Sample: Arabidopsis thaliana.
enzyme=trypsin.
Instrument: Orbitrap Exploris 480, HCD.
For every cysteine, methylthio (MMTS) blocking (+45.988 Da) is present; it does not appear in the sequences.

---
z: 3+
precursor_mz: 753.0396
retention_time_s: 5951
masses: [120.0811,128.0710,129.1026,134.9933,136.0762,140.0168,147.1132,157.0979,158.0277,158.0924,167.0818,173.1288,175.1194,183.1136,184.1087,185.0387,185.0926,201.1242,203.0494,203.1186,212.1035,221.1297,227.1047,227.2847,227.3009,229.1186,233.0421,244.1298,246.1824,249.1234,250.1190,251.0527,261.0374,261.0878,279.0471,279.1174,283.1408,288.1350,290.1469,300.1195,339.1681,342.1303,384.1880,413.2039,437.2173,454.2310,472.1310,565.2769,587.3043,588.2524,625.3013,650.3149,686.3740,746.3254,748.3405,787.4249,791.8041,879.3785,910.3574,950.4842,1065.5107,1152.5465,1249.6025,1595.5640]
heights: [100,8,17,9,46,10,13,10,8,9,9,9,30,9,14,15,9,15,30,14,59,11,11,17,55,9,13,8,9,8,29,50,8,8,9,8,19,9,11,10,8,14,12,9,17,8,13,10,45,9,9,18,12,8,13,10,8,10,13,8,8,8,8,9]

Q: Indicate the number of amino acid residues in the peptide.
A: Number of residues: 21.

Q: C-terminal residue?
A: K (lysine).

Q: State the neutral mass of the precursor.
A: First m/z − 1.00728, then × 3: 2256.097 Da.

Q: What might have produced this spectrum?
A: AAFQFISGVSPSDYTVPEDVK (prob. 0.99)

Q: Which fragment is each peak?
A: y1 (147.1132), y2 (246.1824), y5 (587.3043), y6 (686.3740), y7 (787.4249), y8 (950.4842), y9 (1065.5107), y10 (1152.5465), y11 (1249.6025), y11 2+ (625.3013), b3 (290.1469), b5 (565.2769), y1-H2O (129.1026), int(SGV) (244.1298), int(PSD) (300.1195), int(PED) (342.1303), imm(F) (120.0811), imm(Y) (136.0762)